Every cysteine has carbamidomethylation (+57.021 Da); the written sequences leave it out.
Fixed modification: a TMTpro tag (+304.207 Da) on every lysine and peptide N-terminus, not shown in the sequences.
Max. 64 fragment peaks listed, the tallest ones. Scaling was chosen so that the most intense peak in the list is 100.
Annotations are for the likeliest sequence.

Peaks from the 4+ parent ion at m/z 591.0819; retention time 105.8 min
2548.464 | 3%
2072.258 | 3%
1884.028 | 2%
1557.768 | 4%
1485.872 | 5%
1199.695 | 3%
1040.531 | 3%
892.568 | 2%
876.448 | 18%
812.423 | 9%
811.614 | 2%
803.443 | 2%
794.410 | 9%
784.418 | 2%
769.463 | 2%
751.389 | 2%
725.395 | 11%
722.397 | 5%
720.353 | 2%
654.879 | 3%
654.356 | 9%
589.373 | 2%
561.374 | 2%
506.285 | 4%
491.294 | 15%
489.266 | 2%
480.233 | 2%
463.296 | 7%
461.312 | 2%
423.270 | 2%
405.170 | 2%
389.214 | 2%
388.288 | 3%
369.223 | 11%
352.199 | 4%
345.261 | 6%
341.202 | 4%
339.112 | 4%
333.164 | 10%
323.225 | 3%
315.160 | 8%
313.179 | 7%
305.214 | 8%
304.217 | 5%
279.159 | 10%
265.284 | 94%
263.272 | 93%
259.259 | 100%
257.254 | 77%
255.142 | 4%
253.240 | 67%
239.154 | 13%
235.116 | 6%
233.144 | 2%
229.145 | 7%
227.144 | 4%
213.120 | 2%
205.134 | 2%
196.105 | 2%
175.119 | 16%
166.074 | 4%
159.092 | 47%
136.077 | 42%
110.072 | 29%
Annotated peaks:
mz,ion
175.12,y1
369.22,y3
506.29,y4
876.45,y7
654.88,y8++
491.29,b1
654.36,b2
725.40,b3
812.42,b4
1485.87,b7
255.14,y2-NH3
352.20,y3-NH3
794.41,b4-H2O
463.30,a1
110.07,immonium H
136.08,immonium Y
159.09,immonium W
305.21,intact tag
Interpretation: WYASLQKPSWHPPR
ID confidence: confident
Other possibilities: none found
Modified residues: only the fixed ones; Elemental formula: C100[13C]14H167N25[15N]4O25; Matched intensity: 30%; Source protein: Translocator protein (Tspo, G3HXT9); Protein positions: 33-46; Measured neutral mass: 2360.298 Da

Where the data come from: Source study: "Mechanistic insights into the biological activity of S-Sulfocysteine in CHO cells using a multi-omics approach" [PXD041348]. Species of origin: Cricetulus griseus. Cleavage enzyme: trypsin. Data were collected on timsTOF Pro.